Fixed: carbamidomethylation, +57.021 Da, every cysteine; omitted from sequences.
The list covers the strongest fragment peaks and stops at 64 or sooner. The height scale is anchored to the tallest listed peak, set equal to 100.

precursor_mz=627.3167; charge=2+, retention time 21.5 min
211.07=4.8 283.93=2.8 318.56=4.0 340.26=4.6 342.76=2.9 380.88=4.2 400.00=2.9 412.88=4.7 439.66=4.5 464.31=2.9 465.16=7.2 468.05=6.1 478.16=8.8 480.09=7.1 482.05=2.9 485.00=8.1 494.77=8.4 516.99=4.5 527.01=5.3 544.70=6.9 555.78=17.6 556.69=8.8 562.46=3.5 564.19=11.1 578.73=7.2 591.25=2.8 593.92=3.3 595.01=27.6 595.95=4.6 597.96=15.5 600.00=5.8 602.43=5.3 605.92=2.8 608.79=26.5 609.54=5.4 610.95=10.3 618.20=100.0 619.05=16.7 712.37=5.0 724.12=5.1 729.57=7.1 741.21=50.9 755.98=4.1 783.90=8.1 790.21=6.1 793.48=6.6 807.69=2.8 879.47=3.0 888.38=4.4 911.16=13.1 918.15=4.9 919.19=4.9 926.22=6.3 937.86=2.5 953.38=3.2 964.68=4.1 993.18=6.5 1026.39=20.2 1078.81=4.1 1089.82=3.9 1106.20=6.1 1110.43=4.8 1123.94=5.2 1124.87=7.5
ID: QVDGIIYM[+15.9949]GNK
How sure: 0.99
PTMs: oxidation on M8
Monoisotopic mass: 1252.6122 Da
Precursor error: +5.3 ppm
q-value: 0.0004
From protein: Catabolite control protein A (C8U37_109115, A0A2T5IKK2)
Residues: 119-129
Protein's organism: Trichococcus patagoniensis
Precursor neutral mass: 1252.619 Da
Order not shown by the fragments: Q1-V2, I6-Y7, M8-K11
Annotated peaks:
211.07=4.8 [b2-NH3] 283.93=2.8 [unknown] 318.56=4.0 [unknown] 340.26=4.6 [unknown] 342.76=2.9 [unknown] 380.88=4.2 [unknown] 400.00=2.9 [b4] 412.88=4.7 [unknown] 439.66=4.5 [unknown] 464.31=2.9 [unknown] 465.16=7.2 [y4] 468.05=6.1 [unknown] 478.16=8.8 [unknown] 480.09=7.1 [unknown] 482.05=2.9 [unknown] 485.00=8.1 [unknown] 494.77=8.4 [unknown] 516.99=4.5 [unknown] 527.01=5.3 [unknown] 544.70=6.9 [unknown] 555.78=17.6 [unknown] 556.69=8.8 [unknown] 562.46=3.5 [unknown] 564.19=11.1 [unknown] 578.73=7.2 [unknown] 591.25=2.8 [unknown] 593.92=3.3 [unknown] 595.01=27.6 [unknown] 595.95=4.6 [unknown] 597.96=15.5 [unknown] 600.00=5.8 [unknown] 602.43=5.3 [unknown] 605.92=2.8 [unknown] 608.79=26.5 [unknown] 609.54=5.4 [unknown] 610.95=10.3 [unknown] 618.20=100.0 [parent-H2O(2+)] 619.05=16.7 [unknown] 712.37=5.0 [unknown] 724.12=5.1 [y6-NH3] 729.57=7.1 [unknown] 741.21=50.9 [y6] 755.98=4.1 [unknown] 783.90=8.1 [unknown] 790.21=6.1 [unknown] 793.48=6.6 [unknown] 807.69=2.8 [unknown] 879.47=3.0 [unknown] 888.38=4.4 [unknown] 911.16=13.1 [y8] 918.15=4.9 [unknown] 919.19=4.9 [unknown] 926.22=6.3 [unknown] 937.86=2.5 [unknown] 953.38=3.2 [unknown] 964.68=4.1 [unknown] 993.18=6.5 [unknown] 1026.39=20.2 [y9] 1078.81=4.1 [unknown] 1089.82=3.9 [unknown] 1106.20=6.1 [unknown] 1110.43=4.8 [unknown] 1123.94=5.2 [unknown] 1124.87=7.5 [unknown]

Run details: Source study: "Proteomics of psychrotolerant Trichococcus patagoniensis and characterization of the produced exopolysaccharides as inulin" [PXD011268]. The biological material was derived from Trichococcus patagoniensis. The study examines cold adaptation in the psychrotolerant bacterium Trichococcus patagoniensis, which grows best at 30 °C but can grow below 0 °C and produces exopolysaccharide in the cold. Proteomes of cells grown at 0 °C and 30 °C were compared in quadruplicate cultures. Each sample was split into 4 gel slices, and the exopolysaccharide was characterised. The sample: strain: DSM 18806T; material: cells; treatment: growth at 0 °C; extract: French press lysate, in-gel tryptic digest; fraction: gel slice c. Protein digestion was performed with trypsin. Data were collected with CID fragmentation on LTQ Orbitrap. MS2 resolution: low (0.5 m/z tolerance).